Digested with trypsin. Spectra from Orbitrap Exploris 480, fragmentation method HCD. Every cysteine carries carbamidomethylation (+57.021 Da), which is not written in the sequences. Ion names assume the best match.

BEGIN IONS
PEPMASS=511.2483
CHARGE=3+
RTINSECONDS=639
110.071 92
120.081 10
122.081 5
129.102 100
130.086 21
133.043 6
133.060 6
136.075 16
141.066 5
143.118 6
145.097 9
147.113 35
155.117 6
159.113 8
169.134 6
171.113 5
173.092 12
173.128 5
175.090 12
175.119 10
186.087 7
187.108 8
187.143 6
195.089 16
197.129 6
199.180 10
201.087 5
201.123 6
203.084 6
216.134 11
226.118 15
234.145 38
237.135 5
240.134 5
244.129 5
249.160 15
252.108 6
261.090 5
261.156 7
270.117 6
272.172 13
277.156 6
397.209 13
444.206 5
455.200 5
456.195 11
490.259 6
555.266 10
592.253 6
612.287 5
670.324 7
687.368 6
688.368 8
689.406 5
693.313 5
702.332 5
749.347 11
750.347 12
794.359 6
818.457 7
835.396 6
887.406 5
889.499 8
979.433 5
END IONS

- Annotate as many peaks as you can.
  110.071 [H immonium] | 129.102 [y1-H2O] | 130.086 [y1-NH3] | 147.113 [y1] | 244.129 [y2-NH3] | 261.156 [y2] | 444.206 [y7²⁺] | 490.259 [y4] | 670.324 [y12-CH4SO²⁺] | 693.313 [b12²⁺] | 702.332 [y12²⁺] | 750.347 [y6] | 887.406 [y7]

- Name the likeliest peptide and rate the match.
  KANM(ox)LAHMETQNK
ID confidence: confident, 99%

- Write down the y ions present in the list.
  y1, y2, y4, y6, y7 and y12.

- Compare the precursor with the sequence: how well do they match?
  Error -3.4 ppm vs. calculated m/z 511.2500.

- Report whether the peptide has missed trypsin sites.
  1 left uncut: after K1.